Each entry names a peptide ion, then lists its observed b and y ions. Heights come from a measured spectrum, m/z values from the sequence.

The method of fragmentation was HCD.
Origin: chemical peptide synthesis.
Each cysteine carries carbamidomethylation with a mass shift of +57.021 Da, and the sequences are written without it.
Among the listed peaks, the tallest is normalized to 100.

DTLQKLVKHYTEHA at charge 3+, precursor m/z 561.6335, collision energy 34
217.082 100 b2
227.114 45 y2
330.166 7 b3
356.156 10 y3
379.167 58 y6^2+
443.214 14 y7^2+
457.204 17 y4
458.225 8 b4
492.749 8 y8^2+
549.291 16 y9^2+
586.320 5 b5
613.338 29 y10^2+
613.848 21 b10^2+
620.267 31 y5
664.372 14 b11^2+
677.367 23 y11^2+
728.893 8 b12^2+
733.909 20 y12^2+
757.326 27 y6
784.433 5 y13^2+
798.472 10 b7
885.421 8 y7
984.490 7 y8
1097.574 5 y9

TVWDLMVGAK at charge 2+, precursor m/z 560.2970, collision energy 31
147.113 2 y1
201.123 24 b2
218.150 1 y2
275.171 10 y3
374.240 11 y4
387.203 1 b3
460.239 3 y8^2+
502.230 1 b4
505.280 7 y5
618.364 17 y6
733.391 23 y7
746.354 1 b6
902.444 1 b8
919.471 100 y8
1018.539 1 y9

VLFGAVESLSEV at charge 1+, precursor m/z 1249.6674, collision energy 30
213.160 12 b2
334.161 7 y3
360.228 5 b3
417.250 9 b4
488.287 100 b5
587.355 41 b6
663.320 5 y6
716.398 23 b7
803.430 17 b8

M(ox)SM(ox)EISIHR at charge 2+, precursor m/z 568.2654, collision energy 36
175.119 54 y1
235.075 20 b2
312.178 60 y2
382.110 11 b3
425.262 20 y3
511.153 15 b4
512.294 100 y4
625.378 47 y5
754.421 47 y6
901.456 11 y7
988.488 17 y8

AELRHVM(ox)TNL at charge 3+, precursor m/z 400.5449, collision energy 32
132.102 31 y1
201.087 24 b2
304.169 21 b5^2+
353.703 56 b6^2+
427.221 81 b7^2+
470.272 30 b4
477.745 8 b8^2+
534.766 9 b9^2+
607.331 100 b5
706.399 51 b6

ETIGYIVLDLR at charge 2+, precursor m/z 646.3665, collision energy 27
175.119 6 y1
231.098 26 b2
288.203 46 y2
344.182 4 b3
364.737 1 y6^2+
401.203 9 b4
403.230 20 y3
446.269 3 y7^2+
474.779 1 y8^2+
516.314 37 y4
531.321 6 y9^2+
564.266 8 b5
581.845 1 y10^2+
615.382 93 y5
677.350 3 b6
728.466 100 y6
776.419 2 b7
891.530 32 y7
948.551 96 y8
1004.530 1 b9
1061.635 25 y9
1117.614 1 b10
1162.683 1 y10

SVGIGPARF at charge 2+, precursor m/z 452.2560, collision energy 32
166.086 1 y1
187.108 22 b2
244.129 22 b3
245.642 2 y4^2+
274.153 2 y5^2+
322.187 1 y2
330.695 1 y6^2+
357.213 1 b4
369.716 1 b8^2+
393.224 1 y3
408.740 1 y8^2+
414.235 1 b5
490.277 15 y4
547.299 70 y5
660.383 9 y6
717.404 100 y7
738.426 1 b8
816.473 1 y8

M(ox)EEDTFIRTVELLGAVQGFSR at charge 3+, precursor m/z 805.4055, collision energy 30
175.119 9 y1
262.151 5 y2
277.085 15 b2
406.128 13 b3
466.241 16 y4
570.255 12 b9^2+
594.299 24 y5
619.790 5 b10^2+
622.202 5 b5
684.311 36 b11^2+
693.368 20 y6
740.853 9 b12^2+
764.405 18 y7
766.931 7 y14^2+
797.395 5 b13^2+
821.426 100 y8
897.007 11 y16^2+
934.510 24 y9
947.531 18 y17^2+
1005.044 23 y18^2+
1047.595 6 y10
1069.566 31 y19^2+
1134.087 9 y20^2+
1176.637 8 y11
1367.615 10 b11
1480.699 7 b12

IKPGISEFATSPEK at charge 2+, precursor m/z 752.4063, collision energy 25
147.113 1 y1
242.186 22 b2
276.155 1 y2
339.239 1 b3
373.208 3 y3
396.261 1 b4
460.240 2 y4
509.345 1 b5
554.780 1 y10^2+
561.288 1 y5
596.377 1 b6
631.817 100 y12^2+
632.325 58 y6
679.354 1 b13^2+
695.864 10 y13^2+
725.419 1 b7
779.393 3 y7
872.488 1 b8
908.436 2 y8
943.525 1 b9
995.468 6 y9
1044.572 1 b10
1108.552 1 y10
1131.604 1 b11
1165.573 3 y11
1262.626 56 y12
1357.700 1 b13

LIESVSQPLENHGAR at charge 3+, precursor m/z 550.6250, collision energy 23
175.119 1 y1
227.175 23 b2
277.643 1 y5^2+
303.178 1 y3
356.218 4 b3
440.236 1 y4
443.250 2 b4
447.233 12 y8^2+
511.262 2 y9^2+
542.318 1 b5
554.279 1 y5
554.778 21 y10^2+
604.313 8 y11^2+
629.350 1 b6
647.829 25 y12^2+
683.322 2 y6
712.350 100 y13^2+
757.409 1 b7
768.892 6 y14^2+
796.406 1 y7
893.459 13 y8
1021.517 1 y9
1108.549 1 y10

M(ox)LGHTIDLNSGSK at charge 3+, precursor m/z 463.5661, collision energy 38
147.113 44 y1
228.107 4 b4^2+
234.145 41 y2
261.127 6 b2
278.631 5 b5^2+
291.166 46 y3
318.148 14 b3
378.198 91 y4
417.222 3 y8^2+
455.207 12 b4
492.241 83 y5
536.275 4 y10^2+
556.255 11 b5
605.325 44 y6
720.352 100 y7
784.366 11 b7
833.436 17 y8
934.484 19 y9

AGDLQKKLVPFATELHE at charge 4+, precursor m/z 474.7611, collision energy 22
129.066 5 b2
148.060 7 y1
244.093 7 b3
285.119 16 y2
314.650 40 y5^2+
350.169 6 y6^2+
350.882 21 b10^3+
357.177 6 b4
371.216 1 b7^2+
398.203 24 y3
399.905 4 b11^3+
423.584 5 b12^3+
427.758 2 b8^2+
457.266 3 b13^3+
472.230 3 y8^2+
477.293 13 b9^2+
485.235 5 b5
525.819 25 b10^2+
527.246 29 y4
551.651 1 y14^3+
583.661 2 b16^3+
589.993 2 y15^3+
599.353 100 b11^2+
609.000 3 y16^3+
628.294 66 y5
634.872 43 b12^2+
685.396 4 b13^2+
699.331 24 y6
846.399 2 y7
953.578 2 b9

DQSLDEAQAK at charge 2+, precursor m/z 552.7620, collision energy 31
147.113 8 y1
218.150 10 y2
244.093 59 b2
331.125 15 b3
331.161 1 y6^2+
346.208 7 y3
387.703 1 y7^2+
417.246 15 y4
546.288 16 y5
661.315 52 y6
774.399 30 y7
861.431 100 y8